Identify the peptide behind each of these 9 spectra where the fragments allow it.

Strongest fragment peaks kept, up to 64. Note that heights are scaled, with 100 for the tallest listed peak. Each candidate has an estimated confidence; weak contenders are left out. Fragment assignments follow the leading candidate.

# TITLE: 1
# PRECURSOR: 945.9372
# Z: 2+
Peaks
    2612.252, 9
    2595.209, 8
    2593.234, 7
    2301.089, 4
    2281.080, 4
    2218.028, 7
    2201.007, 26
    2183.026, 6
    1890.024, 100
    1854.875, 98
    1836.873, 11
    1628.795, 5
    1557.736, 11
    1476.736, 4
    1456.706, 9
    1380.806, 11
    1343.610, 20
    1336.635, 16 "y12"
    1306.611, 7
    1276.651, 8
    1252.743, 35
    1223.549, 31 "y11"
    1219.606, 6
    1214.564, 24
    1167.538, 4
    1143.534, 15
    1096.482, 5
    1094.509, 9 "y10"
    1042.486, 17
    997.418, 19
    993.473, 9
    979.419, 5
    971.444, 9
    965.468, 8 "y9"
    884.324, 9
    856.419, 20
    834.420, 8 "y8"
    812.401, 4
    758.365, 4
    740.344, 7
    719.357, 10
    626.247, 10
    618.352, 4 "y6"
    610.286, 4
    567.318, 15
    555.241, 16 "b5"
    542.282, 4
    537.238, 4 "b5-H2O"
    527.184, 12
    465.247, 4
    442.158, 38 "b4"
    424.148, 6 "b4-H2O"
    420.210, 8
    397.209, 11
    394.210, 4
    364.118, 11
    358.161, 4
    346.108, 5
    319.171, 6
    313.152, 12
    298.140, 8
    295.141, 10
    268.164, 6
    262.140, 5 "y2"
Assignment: [Delta:H(2)C(2)]-EGNDLIEEMTDSGVIDK
How sure: fairly high
Calculated mass: 1889.8564 Da

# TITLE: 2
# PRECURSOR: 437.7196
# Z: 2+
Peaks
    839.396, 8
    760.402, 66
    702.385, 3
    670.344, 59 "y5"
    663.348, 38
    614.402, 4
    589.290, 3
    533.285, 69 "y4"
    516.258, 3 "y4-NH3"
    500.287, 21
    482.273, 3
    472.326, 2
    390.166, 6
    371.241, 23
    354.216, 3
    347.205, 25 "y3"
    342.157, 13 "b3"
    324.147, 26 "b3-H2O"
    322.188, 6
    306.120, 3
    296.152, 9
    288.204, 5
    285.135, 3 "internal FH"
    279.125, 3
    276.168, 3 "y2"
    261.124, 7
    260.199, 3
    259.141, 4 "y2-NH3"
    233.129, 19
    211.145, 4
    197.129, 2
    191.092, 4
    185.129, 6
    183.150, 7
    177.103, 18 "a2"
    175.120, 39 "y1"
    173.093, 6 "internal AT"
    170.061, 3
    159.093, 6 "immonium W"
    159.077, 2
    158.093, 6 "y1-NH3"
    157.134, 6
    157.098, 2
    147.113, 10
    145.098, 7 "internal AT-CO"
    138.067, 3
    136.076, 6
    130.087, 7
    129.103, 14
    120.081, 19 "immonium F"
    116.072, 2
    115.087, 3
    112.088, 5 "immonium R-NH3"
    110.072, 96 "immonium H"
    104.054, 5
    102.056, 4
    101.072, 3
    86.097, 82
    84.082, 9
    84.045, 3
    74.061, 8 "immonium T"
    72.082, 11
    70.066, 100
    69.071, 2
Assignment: GFHWATR
How sure: high
Calculated mass: 873.4246 Da

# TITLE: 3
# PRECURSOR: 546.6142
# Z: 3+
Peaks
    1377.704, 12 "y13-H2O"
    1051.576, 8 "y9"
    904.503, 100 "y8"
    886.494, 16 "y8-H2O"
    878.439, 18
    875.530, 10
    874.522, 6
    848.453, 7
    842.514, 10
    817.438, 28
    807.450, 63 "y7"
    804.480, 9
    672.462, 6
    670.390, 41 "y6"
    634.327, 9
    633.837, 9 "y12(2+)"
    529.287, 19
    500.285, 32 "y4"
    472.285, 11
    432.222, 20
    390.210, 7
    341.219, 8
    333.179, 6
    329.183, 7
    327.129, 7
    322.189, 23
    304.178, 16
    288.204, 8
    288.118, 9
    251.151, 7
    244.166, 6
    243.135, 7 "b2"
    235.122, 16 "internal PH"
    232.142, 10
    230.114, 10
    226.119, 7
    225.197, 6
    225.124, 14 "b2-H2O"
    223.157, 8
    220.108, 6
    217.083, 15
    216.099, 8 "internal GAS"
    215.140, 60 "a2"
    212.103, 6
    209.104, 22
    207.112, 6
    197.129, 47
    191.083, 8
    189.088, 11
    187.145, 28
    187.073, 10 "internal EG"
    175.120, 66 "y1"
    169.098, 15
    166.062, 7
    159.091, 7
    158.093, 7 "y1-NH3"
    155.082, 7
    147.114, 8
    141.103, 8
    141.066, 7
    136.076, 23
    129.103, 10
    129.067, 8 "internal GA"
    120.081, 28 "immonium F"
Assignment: ELEGASFPHGLPLDR
How sure: high
Calculated mass: 1636.8209 Da

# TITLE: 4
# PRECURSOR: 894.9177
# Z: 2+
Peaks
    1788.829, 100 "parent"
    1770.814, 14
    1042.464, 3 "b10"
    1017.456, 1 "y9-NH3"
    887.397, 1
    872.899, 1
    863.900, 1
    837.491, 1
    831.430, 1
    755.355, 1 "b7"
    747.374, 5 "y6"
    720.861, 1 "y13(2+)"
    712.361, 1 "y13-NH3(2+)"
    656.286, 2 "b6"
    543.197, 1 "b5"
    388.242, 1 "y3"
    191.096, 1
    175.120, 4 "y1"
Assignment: SC[Carbamidomethyl]THGLVTADTEEGRR
How sure: fairly high
Calculated mass: 1787.8221 Da

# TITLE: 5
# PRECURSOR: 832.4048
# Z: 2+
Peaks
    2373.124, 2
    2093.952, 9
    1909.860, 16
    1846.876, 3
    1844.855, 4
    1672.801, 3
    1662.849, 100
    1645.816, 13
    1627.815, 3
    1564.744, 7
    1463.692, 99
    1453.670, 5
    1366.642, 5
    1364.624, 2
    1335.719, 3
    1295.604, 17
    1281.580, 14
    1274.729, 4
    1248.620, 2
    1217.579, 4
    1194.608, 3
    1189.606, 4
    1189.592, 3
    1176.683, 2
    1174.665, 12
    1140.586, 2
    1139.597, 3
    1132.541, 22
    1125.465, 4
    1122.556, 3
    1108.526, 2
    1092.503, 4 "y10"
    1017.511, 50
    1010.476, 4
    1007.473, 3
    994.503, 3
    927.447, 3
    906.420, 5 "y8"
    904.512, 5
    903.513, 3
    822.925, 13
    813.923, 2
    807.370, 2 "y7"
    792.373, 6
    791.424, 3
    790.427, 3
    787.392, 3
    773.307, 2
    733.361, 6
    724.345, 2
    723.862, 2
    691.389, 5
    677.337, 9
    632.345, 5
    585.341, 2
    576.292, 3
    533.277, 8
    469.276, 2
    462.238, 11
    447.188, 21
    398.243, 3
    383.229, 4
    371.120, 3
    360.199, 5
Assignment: LVSDGVDAVSDFPADR isolated at M+1
How sure: low
Alternative assignments: GPC[Carbamidomethyl]AVGKTTDAGARM[Oxidation]R [very low]
The evidence is split between these peptides.

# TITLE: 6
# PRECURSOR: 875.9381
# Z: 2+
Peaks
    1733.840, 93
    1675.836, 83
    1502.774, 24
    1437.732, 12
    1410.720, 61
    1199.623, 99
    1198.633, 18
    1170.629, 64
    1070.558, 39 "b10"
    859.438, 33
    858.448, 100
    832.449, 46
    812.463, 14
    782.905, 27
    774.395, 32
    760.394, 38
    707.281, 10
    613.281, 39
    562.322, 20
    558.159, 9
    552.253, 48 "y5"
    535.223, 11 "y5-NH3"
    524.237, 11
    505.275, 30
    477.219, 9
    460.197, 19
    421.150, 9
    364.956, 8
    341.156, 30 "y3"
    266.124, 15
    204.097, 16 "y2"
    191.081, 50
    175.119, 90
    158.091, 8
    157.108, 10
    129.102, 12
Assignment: RAIEASLNSQQPNHQG isolated at M+1
How sure: fairly high
Calculated mass: 1748.8554 Da

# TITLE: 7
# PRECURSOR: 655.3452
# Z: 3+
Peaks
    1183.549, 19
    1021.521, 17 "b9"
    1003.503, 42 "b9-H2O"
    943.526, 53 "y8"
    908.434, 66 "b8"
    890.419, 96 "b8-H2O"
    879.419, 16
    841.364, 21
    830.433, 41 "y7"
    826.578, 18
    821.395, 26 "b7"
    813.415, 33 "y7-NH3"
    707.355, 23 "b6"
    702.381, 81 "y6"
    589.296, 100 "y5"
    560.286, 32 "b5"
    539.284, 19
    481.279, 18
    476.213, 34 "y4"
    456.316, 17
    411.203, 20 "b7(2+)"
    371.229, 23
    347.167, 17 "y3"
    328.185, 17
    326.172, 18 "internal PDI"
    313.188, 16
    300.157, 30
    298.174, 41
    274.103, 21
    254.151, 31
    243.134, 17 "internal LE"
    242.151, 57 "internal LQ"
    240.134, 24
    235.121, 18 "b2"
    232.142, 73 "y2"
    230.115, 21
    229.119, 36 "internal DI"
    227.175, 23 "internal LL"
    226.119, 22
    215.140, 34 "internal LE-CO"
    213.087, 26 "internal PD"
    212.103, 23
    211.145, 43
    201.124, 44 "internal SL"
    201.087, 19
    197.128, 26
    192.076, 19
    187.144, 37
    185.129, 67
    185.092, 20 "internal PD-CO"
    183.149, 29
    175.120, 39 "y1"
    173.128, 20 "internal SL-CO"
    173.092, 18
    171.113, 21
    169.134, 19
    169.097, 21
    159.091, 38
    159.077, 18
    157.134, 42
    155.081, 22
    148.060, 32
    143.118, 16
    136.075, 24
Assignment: [Delta:H(2)C(2)]-AHPDIFNSLLQILEDGR
How sure: medium

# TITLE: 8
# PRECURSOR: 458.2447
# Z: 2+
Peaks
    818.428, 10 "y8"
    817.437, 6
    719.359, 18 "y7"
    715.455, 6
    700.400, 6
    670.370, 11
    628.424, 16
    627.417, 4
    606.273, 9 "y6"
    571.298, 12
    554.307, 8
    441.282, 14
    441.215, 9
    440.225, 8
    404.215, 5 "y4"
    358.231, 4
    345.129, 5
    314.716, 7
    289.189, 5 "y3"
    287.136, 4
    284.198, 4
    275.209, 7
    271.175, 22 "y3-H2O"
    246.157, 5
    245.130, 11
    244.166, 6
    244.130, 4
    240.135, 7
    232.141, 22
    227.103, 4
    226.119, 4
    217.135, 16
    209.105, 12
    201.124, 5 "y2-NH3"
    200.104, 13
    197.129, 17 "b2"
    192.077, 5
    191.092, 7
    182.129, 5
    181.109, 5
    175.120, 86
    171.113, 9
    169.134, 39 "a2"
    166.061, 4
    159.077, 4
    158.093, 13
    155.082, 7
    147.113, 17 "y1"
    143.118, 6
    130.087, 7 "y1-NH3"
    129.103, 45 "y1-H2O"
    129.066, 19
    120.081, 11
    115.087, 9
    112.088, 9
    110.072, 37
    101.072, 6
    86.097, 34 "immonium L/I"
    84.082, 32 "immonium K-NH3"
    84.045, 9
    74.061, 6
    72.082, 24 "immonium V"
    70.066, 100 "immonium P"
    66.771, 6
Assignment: PVISDDAAK
How sure: medium

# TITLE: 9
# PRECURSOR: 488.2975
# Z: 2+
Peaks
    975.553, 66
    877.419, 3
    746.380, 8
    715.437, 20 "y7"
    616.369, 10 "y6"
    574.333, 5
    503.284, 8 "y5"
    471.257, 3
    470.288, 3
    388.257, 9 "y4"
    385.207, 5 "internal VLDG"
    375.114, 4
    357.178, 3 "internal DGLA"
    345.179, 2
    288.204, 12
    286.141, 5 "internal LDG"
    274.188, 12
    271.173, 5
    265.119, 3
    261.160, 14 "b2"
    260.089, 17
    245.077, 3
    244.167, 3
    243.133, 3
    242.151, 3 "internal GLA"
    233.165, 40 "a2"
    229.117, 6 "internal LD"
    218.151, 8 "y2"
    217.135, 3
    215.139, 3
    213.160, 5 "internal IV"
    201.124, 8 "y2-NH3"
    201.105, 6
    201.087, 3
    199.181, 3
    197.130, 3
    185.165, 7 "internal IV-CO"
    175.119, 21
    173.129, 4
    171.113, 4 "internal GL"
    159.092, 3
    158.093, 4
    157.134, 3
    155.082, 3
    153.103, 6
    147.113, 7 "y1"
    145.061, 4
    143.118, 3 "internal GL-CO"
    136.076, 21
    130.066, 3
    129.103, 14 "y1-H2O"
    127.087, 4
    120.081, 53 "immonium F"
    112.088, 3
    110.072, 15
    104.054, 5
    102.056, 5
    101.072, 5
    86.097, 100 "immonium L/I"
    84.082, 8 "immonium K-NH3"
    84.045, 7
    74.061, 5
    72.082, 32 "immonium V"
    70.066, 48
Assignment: FIVLDGLAK
How sure: fairly high
Calculated mass: 974.5801 Da

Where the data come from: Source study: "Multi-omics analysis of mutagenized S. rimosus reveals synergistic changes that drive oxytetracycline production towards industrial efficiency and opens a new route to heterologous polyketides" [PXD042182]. Derived from Streptomyces rimosus subsp. rimosus. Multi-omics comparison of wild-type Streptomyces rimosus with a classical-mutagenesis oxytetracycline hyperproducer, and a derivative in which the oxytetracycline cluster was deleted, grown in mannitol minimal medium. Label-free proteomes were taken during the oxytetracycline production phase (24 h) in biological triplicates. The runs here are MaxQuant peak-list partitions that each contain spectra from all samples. The proteins underwent trypsin digestion. Instrument for these spectra: Q Exactive HF. Peaks come from MaxQuant's processed lists, in which most multiply charged fragments are given as 1+.